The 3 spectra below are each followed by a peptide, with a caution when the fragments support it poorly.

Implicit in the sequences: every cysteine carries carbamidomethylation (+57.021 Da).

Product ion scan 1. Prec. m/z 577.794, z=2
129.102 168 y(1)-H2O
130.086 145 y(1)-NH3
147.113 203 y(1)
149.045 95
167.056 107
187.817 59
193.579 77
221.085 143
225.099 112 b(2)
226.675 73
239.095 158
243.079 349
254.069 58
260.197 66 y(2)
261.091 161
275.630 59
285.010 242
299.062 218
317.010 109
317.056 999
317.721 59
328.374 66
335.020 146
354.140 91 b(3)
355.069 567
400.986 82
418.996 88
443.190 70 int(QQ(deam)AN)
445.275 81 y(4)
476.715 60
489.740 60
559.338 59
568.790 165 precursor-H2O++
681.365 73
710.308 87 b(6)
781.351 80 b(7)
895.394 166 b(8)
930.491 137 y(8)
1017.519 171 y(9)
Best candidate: HSEVQQ(deam)ANLK (toss-up); else HSEVQ(deam)QANLK (toss-up)
Positional isomers that this scan does not fully resolve.

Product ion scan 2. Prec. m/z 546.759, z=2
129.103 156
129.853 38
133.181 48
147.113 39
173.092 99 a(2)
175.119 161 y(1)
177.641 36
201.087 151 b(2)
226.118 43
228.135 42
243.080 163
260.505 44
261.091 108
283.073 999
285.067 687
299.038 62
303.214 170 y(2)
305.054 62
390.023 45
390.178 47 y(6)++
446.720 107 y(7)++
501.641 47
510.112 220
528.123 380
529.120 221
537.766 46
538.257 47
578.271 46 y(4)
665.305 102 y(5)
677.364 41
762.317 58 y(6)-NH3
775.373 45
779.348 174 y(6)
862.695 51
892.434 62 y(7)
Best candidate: EALNSCN(deam)KR (near certain)
Chemical formula: C42H73N15O17S | Monoisotopic mass: 1091.5030 Da | Bond coverage: 6 of 8

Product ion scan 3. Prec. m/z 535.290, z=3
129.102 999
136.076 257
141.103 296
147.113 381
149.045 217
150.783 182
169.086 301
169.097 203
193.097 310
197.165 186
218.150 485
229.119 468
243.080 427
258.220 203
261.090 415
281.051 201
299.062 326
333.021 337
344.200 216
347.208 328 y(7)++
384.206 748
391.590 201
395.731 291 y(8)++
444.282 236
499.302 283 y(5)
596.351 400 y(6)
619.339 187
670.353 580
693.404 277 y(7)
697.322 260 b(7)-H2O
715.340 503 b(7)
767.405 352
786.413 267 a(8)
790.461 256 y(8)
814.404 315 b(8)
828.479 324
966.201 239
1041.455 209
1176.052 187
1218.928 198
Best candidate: RPSGETSVPPPPAVGR (very likely)
Chemical formula: C69H114N22O22 | Monoisotopic mass: 1602.8478 Da | Bond coverage: 5 of 15 | Cleavage: one end was not made by the enzyme

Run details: The sample was taken from Homo sapiens. Sample details: strain: LNCaP; material: nuclear lysate. Protein digestion was performed with trypsin. How were the spectra acquired? On Orbitrap Exploris 480, using HCD.